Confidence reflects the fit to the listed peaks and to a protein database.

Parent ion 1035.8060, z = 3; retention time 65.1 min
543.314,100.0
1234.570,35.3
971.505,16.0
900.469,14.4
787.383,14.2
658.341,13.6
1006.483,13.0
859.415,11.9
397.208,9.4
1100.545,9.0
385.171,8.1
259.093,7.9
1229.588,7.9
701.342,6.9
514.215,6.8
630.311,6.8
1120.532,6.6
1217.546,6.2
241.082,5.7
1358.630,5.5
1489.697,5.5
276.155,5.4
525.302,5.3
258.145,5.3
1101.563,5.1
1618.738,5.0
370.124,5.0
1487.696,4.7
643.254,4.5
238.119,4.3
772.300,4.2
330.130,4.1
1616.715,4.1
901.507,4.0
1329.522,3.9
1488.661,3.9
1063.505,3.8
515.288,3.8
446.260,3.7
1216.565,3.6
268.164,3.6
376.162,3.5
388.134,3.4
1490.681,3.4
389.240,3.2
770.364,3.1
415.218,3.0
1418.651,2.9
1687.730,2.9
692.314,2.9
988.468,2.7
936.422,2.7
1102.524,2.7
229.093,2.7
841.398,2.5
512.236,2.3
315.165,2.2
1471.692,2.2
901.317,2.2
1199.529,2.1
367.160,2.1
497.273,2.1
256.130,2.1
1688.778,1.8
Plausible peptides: {"KGESIDASAFGGNPSAEEEEEALEDPGLEK": 0.99}
Modified residues: none
Molecular formula: C130H201N33O55
Monoisotopic mass: 3104.3946 Da
Mass error: +0.5 ppm
Bonds covered: 23 of 29
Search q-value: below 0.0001
Taxon: Dreissena polymorpha
Observed mass: 3104.396 Da
Order not shown by the fragments: K1-E3, S4-I5, S8-A9, P14-S15, E29-K30
Annotation: y2 (276.155), y3 (389.240), y4 (446.260), y5 (543.314), y6 (658.341), y7 (787.383), y8 (900.469), y9 (971.505), y10 (1100.545), y11 (1229.588), y12 (1358.630), y14 (1616.715), y17²⁺ (936.422), b3 (315.165), b5 (515.288), b5²⁺ (258.145), b6 (630.311), b7 (701.342), b9 (859.415), b10 (1006.483), b11 (1063.505), b12 (1120.532), b13 (1234.570), b15 (1418.651), b16 (1489.697), b17 (1618.738), y5-H2O (525.302), b4-NH3 (385.171), b5-H2O (497.273), b8-H2O (770.364), b9-H2O (841.398), b10-H2O (988.468), b12-H2O (1102.524), b13-H2O (1216.565), b13-NH3 (1217.546), b16-H2O (1471.692), GGN internal (229.093), PSA-H2O internal (238.119), EE-H2O internal (241.082), PSA internal (256.130), EE internal (259.093), PGL internal (268.164), AEE internal (330.130), EEE-H2O internal (370.124), FGGN internal (376.162), EEE internal (388.134), PGLE internal (397.208), PSAEE internal (514.215), PSAEEE internal (643.254)

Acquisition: organism=Dreissena polymorpha. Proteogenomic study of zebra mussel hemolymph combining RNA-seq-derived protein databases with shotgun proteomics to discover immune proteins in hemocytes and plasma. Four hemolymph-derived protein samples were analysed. Proteins were digested with trypsin. Acquired on Q Exactive.